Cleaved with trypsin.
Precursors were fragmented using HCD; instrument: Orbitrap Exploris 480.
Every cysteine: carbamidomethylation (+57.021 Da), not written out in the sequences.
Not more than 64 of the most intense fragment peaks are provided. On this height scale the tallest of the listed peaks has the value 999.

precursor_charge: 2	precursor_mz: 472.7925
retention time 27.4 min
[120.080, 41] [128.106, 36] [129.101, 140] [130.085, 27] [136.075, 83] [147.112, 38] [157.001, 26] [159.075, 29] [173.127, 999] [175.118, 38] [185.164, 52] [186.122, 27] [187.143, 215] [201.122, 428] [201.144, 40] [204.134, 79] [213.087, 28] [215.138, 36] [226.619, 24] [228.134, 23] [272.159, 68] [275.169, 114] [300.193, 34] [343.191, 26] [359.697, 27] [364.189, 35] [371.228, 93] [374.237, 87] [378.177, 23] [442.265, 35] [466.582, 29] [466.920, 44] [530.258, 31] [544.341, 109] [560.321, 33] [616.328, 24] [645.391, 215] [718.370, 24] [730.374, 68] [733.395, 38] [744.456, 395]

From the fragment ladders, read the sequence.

Precursor neutral mass is 943.570 Da (m/z 472.7925, charge state 2+).

Stepping through the y ions from the C-terminus, beginning from water plus a proton (19.018):
y1 147.112: +128.094 = K
y2 204.134: +57.022 = G
y3 275.169: +71.035 = A
y4 374.237: +99.068 = V
y6 544.341: +170.104 = maybe A + V, or G + L/I; order not shown
y7 645.391: +101.050 = T
y8 744.456: +99.065 = V
The gap from the last y ion to the whole peptide (MH+) is 200.12, which corresponds to maybe L/I + S, or T + V; order not shown

b ladder (N-terminus first), start = proton (1.007):
b2 201.122: +200.115 = maybe L/I + S, or T + V; order not shown
b3 300.193: +99.071 = V

Result: <200.115>VT<170.104>VAGK, incomplete where a mass is shown.

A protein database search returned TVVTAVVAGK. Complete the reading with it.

Gap 200.115 -> TV (200.116)
Gap 170.104 -> AV (170.106)
The peptide's calculated mass is 943.570 Da.

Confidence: 0.99
Explained peaks:
173.127 → a2
201.122 → b2
744.456 → y8
645.391 → y7
129.101 → y1-H2O
275.169 → y3
544.341 → y6
371.228 → int VVTA
374.237 → y4
204.134 → y2
272.159 → int VTA
147.112 → y1
300.193 → b3
186.122 → y2-H2O
130.085 → y1-NH3
228.134 → int VAG